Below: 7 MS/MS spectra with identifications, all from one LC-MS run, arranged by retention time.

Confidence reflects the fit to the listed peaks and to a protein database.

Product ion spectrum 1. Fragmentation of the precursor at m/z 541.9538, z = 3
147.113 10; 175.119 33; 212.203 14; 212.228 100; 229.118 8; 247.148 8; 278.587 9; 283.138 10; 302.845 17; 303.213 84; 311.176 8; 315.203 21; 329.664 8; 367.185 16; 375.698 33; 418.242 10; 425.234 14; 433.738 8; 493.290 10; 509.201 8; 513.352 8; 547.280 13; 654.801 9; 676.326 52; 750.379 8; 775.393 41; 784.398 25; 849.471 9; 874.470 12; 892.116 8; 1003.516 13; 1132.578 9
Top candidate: KLNHQEVVEEDKR
Certainty: 99%
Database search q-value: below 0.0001
Interpreted peaks:
mz,ion
175.119,y1
229.118,int. EV
247.148,b4²⁺
303.213,y2
311.176,b5²⁺
329.664,y5-H2O²⁺
367.185,b6-NH3²⁺
375.698,b6²⁺
418.242,y3
425.234,b7²⁺
493.290,b4
547.280,y4
676.326,y5
750.379,b6
775.393,y6
849.471,b7
874.470,y7
1003.516,y8

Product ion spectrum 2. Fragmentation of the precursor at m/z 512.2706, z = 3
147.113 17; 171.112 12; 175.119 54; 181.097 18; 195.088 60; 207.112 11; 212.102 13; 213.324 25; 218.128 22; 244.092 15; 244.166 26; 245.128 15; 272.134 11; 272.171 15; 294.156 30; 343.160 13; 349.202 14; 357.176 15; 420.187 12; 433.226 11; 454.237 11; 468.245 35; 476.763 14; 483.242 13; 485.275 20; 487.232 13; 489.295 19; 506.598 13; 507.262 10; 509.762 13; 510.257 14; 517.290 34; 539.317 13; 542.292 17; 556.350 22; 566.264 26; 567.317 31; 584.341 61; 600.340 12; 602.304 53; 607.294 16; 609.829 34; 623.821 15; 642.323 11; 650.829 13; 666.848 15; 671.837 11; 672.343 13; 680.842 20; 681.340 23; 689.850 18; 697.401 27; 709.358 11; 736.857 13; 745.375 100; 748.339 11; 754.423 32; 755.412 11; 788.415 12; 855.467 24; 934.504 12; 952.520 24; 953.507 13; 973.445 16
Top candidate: ENIKGFSDAEIRR
Certainty: 85%
Other contenders: other (prob. 15%)
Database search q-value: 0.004
Interpreted peaks:
mz,ion
175.119,y1
244.092,b2
357.176,b3
468.245,b4-NH3
485.275,b4
506.598,precursor-NH3³⁺
542.292,b5
671.837,b12-H2O²⁺
672.343,b12-H2O²⁺ M+1
680.842,b12²⁺
681.340,b12²⁺ M+1
Probable second peptide in the scan: KIENVPTGPNNKPK (3+, m/z 512.62): y1 147.113, y2 244.166, b5 584.341, y6 697.401, y7 754.423, y8 855.467, y9 952.520

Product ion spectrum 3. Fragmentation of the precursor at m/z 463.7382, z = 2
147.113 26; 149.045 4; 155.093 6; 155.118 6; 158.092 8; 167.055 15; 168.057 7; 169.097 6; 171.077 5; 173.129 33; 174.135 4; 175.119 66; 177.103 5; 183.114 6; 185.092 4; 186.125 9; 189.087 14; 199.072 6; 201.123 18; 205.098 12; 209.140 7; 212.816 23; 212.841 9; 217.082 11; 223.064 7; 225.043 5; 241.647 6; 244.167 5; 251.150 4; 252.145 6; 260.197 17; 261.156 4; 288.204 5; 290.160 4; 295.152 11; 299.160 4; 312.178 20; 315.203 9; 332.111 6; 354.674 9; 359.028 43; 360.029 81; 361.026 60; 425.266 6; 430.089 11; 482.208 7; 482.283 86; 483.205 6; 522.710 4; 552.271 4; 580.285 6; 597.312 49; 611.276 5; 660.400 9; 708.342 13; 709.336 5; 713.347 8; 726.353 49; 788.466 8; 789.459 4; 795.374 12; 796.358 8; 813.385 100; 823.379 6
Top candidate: LSEDGLHR
Certainty: 99%
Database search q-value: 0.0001
Interpreted peaks:
mz,ion
158.092,y1-NH3
173.129,a2
175.119,y1
183.114,b2-H2O
189.087,int. SE-CO
199.072,int. SE-H2O
201.123,b2
217.082,int. SE
241.647,y4²⁺
251.150,int. LH
295.152,y2-NH3
299.160,y5²⁺
312.178,y2
332.111,int. SED
354.674,y6-H2O²⁺
425.266,y3
482.283,y4
580.285,y5-NH3
597.312,y5
708.342,y6-H2O
726.353,y6
795.374,y7-H2O
796.358,y7-NH3
813.385,y7

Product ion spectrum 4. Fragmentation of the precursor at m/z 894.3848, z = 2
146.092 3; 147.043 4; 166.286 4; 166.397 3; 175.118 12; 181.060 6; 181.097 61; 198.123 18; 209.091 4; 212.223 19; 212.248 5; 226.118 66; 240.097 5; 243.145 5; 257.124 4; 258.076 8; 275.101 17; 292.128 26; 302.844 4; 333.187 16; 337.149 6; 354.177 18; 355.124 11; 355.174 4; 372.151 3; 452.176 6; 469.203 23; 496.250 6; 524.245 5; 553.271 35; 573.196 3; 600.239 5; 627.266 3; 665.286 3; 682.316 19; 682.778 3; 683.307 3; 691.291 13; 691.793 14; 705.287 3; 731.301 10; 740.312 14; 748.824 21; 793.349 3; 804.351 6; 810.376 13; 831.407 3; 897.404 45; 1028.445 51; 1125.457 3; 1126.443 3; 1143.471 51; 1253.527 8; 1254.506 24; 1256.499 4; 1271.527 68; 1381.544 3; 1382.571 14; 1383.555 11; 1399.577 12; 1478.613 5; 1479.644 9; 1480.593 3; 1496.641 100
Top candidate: YQPQQDMSQEGYGTR
Certainty: 99%
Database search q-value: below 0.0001
Interpreted peaks:
mz,ion
175.118,y1
198.123,int. QP-CO
226.118,int. QP
257.124,int. QQ
275.101,b2-NH3
292.128,b2
333.187,y3
354.177,int. QPQ
372.151,b3-NH3
469.203,int. PQQD
496.250,y4
553.271,y5
600.239,int. PQQDM
627.266,y11-H2O²⁺
665.286,y6-NH3
682.316,y6
691.291,y12-H2O²⁺
691.793,y12-H2O²⁺ M+1
740.312,y13-NH3²⁺
748.824,y13²⁺
793.349,y7-NH3
810.376,y7
897.404,y8
1028.445,y9
1125.457,y10-H2O
1126.443,y10-NH3
1143.471,y10
1253.527,y11-H2O
1254.506,y11-NH3
1271.527,y11
1382.571,y12-NH3
1399.577,y12
1496.641,y13

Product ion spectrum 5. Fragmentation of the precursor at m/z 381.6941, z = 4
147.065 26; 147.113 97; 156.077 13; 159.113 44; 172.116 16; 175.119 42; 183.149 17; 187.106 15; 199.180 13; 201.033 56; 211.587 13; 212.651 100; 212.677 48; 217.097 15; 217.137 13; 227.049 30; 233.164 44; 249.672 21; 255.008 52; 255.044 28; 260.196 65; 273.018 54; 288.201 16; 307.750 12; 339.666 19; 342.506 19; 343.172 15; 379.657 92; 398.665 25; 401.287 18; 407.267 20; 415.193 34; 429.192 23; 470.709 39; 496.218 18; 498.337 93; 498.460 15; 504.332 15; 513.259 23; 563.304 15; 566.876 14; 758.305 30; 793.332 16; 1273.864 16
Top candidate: FDKDHDVM[Oxidation]LFLK
Certainty: 90%
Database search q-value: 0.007
Interpreted peaks:
mz,ion
147.113,y1
260.196,y2
379.657,b6²⁺
407.267,y3
429.192,b7²⁺
758.305,b6

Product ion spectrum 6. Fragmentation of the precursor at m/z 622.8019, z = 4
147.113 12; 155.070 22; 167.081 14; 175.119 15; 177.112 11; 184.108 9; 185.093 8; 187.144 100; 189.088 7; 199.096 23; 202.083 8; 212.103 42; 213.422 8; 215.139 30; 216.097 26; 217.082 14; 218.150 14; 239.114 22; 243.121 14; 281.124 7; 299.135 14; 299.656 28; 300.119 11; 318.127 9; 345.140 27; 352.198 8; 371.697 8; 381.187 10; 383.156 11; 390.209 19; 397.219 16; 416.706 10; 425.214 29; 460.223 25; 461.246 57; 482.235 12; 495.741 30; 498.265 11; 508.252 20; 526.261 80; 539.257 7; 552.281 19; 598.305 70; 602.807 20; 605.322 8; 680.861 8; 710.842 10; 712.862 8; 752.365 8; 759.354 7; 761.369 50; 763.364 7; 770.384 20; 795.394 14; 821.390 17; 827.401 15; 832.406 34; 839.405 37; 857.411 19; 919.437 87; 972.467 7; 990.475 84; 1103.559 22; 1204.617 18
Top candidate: SSLHTPFSPNSETLASAYHANTR
Certainty: 99%
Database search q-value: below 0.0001
Interpreted peaks:
mz,ion
167.081,int. SP-H2O
175.119,y1
184.108,int. PN-CO
185.093,int. SP
187.144,int. TL-CO
189.088,int. SE-CO
202.083,int. NS
212.103,int. PN
215.139,int. TL
216.097,int. NT
217.082,int. SE
239.114,int. HT
281.124,int. SPN-H2O
299.135,int. SPN
299.656,y5²⁺
300.119,int. SET-H2O
318.127,int. SET
352.198,int. LHT
381.187,y6²⁺
390.209,y3
397.219,a4
416.706,y7²⁺
425.214,b4
460.223,y8²⁺
461.246,y4
495.741,y9²⁺
498.265,a5
508.252,b5-H2O
526.261,b5
552.281,y10²⁺
598.305,y5
602.807,y11²⁺
710.842,y13²⁺
752.365,b7-H2O
759.354,y14-NH3²⁺
761.369,y6
770.384,b7
832.406,y7
839.405,b8-H2O
857.411,b8
919.437,y8
972.467,y9-H2O
990.475,y9
1103.559,y10

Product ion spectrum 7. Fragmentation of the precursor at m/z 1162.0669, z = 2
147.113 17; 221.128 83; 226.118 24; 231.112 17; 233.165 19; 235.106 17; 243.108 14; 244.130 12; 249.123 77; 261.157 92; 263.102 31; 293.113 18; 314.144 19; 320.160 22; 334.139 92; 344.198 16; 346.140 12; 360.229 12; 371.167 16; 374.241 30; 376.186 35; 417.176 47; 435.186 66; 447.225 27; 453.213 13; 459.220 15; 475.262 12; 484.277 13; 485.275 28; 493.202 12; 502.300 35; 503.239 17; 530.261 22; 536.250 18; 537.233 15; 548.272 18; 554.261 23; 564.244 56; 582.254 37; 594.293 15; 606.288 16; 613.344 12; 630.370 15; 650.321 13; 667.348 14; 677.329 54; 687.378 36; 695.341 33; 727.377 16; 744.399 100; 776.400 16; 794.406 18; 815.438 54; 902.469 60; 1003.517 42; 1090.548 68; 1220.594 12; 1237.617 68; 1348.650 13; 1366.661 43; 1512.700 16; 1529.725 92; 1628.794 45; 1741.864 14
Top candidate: TFADFLVYEFSTSAGGQQLNK
Certainty: 99%
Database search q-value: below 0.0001
Interpreted peaks:
mz,ion
147.113,y1
221.128,a2
231.112,b2-H2O
235.106,int. FS
243.108,int. GGQ
244.130,y2-NH3
249.123,b2
261.157,y2
263.102,int. DF
293.113,int. YE
314.144,int. GQQ
320.160,b3
334.139,int. FAD
360.229,int. FLV
371.167,int. GGQQ
374.241,y3
376.186,int. DFL
417.176,b4-H2O
435.186,b4
447.225,int. ADFL
485.275,y4-NH3
502.300,y4
554.261,a5
564.244,b5-H2O
582.254,b5
667.348,a6
677.329,b6-H2O
687.378,y6
695.341,b6
727.377,y7-NH3
744.399,y7
776.400,b7-H2O
794.406,b7
815.438,y8
902.469,y9
1003.517,y10
1090.548,y11
1220.594,y12-NH3
1237.617,y12
1348.650,y13-H2O
1366.661,y13
1512.700,y14-NH3
1529.725,y14
1628.794,y15
1741.864,y16

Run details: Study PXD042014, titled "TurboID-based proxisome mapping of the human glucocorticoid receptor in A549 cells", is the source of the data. Taxonomy: Homo sapiens. Experimental condition: strain: A549; material: cells; extract: streptavidin pull-down of biotinylated proteins. Enzyme: trypsin. Precursors were fragmented using HCD; instrument: Q Exactive HF.